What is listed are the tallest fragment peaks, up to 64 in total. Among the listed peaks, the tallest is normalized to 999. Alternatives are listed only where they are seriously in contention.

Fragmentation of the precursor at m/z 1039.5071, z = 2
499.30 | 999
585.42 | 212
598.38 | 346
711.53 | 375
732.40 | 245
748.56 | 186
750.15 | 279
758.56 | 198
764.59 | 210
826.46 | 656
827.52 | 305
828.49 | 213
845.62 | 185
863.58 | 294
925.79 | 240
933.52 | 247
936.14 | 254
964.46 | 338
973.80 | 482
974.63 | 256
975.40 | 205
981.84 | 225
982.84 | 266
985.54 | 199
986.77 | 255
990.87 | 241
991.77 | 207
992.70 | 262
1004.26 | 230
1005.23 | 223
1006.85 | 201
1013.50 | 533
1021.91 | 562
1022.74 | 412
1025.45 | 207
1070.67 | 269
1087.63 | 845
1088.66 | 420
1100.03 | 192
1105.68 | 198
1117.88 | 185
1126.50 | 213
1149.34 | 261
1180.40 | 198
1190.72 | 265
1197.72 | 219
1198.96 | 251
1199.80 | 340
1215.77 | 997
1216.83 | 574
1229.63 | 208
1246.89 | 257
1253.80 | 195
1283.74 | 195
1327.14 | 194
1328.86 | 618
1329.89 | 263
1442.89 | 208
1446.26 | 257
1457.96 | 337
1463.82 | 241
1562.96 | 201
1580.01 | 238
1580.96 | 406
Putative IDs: {"SLADSFELQNFDLVNAER[Label:13C(6)15N(4)]": 0.50, "SLADSFELQNFDIVNAER[Label:13C(6)15N(4)]": 0.50}
Interpreted peaks (first sequence): {"499.30": "y4", "598.38": "y5", "711.53": "y6", "826.46": "y7", "973.80": "y8", "1087.63": "y9", "1215.77": "y10", "1328.86": "y11", "1457.96": "y12", "863.58": "b8", "1105.68": "b10", "1580.01": "b14", "1070.67": "y9-NH3", "1197.72": "y10-H2O", "732.40": "b7-H2O", "845.62": "b8-H2O", "1463.82": "b13-NH3", "1562.96": "b14-NH3", "827.52": "y7 13C", "974.63": "y8 13C", "1088.66": "y9 13C", "1216.83": "y10 13C", "1329.89": "y11 13C"}

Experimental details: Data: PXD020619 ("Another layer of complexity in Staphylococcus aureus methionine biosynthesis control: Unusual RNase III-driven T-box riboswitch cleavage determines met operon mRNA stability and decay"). This one is from Staphylococcus aureus subsp. aureus str. Newman. The digestion used trypsin. The experiment used CID for fragmentation. MS2 resolution: low (0.5 m/z tolerance).